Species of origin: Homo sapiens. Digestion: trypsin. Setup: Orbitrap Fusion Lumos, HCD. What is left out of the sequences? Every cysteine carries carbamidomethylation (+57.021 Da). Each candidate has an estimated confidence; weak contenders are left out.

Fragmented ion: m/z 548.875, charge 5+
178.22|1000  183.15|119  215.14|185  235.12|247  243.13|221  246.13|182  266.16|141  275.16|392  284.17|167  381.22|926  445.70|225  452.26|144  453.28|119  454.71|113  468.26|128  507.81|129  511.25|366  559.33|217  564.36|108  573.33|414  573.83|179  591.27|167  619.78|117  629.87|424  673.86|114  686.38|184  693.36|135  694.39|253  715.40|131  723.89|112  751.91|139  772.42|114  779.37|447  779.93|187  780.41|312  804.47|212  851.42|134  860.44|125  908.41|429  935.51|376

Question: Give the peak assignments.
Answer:
284.17: y2
381.22: y3
452.26: y4
275.16: y5^2
779.37: y7
908.41: y8
454.71: y8^2
511.25: y9^2
591.27: y10^2
619.78: y11^2
935.51: b7
468.26: b7^2
573.33: b9^2
629.87: b10^2
694.39: b11^2
751.91: b12^2
780.41: b13^2
860.44: b14^2
445.70: y8-H2O^2
851.42: b14-H2O^2
215.14: int. TL
235.12: int. HP
243.13: int. LE
804.47: int. PLK(+114.04)TLH

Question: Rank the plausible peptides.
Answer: MPLK(+114.04)TLHPLLEDGCIEDDPAPHK [near certain, 98%]

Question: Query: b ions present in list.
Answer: b7, b9, b10, b11, b12, b13 and b14.

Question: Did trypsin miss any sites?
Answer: There are none.

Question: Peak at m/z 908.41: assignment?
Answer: The ion observed at m/z 908.41 is y8. It represents the last 8 residues (EDDPAPHK), charge 1+.

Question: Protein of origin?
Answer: E3 ubiquitin-protein ligase RNF213 (RNF213, Q63HN8), residues 2855 to 2877.